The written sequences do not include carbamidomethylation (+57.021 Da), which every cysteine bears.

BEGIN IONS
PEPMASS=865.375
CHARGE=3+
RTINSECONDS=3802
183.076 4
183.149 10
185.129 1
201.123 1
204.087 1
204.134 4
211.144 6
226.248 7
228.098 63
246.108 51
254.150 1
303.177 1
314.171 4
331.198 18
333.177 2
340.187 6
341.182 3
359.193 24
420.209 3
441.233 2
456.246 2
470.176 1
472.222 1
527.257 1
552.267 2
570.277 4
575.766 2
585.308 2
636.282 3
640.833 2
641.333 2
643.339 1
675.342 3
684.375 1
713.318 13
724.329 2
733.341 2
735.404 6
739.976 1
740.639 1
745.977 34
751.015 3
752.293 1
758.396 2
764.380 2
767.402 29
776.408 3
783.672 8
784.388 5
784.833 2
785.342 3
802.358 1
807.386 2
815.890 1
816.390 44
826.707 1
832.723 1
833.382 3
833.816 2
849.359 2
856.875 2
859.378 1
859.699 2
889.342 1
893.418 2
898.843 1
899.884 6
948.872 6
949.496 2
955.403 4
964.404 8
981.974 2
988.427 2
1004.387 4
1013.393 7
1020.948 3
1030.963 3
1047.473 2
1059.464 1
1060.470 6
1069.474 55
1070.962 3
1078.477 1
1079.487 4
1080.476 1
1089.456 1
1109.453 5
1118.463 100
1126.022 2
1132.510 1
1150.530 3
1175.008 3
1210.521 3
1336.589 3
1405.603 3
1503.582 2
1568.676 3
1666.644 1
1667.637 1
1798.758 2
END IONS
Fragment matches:
204.13	y2
333.18	y3
420.21	y4
636.28	y6
764.38	y7
893.42	y8
1079.49	y10
1150.53	y11
575.77	y11^2
1336.59	y13
1503.58	y14
752.29	y14^2
1666.64	y15
948.87	y17^2
1013.39	y18^2
1118.46	y20^2
1175.01	y21^2
783.67	y21^3
1210.52	y22^2
246.11	b3
359.19	b4
456.25	b5
1132.51	y11-18
1405.60	y14-98
1568.68	y15-98
784.83	y15-98^2
849.36	y16-98^2
889.34	y16-18^2
1798.76	y17-98
899.88	y17-98^2
964.40	y18-98^2
1004.39	y18-18^2
1020.95	y19-98^2
1069.47	y20-98^2
1109.45	y20-18^2
1126.02	y21-98^2
228.10	b3-18
341.18	b4-18
331.20	a4
832.72	parent-98^3
859.38	parent-18^3
859.70	parent-17^3
183.15	internal-LP-28
185.13	internal-AL
211.14	internal-LP
340.19	internal-PIE
441.23	internal-PIET
570.28	internal-PIETE
733.34	internal-PIETEY
785.34	y15-98^2+i
1667.64	y15+i
Rank 1: SSALPIETEYS(+79.97)GEAGEEKSESEGK
Confidence in the match: confident
Theoretical neutral mass: 2593.0956 Da; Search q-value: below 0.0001; Residues whose order the peaks leave open: T8-E9, G12-E13, G15-E16, S19-E20, G23-K24

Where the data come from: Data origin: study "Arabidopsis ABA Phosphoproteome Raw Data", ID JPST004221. Sample organism: Arabidopsis thaliana. The study tracks how the Arabidopsis phosphoproteome responds to abscisic acid over time in shoots and roots. Two-week-old wild-type Col-0 seedlings were treated with 50 µM ABA for 0, 15, 30 and 90 min, with three independent biological replicates per condition. Cleaved with trypsin. Spectra were recorded on Q Exactive using HCD fragmentation.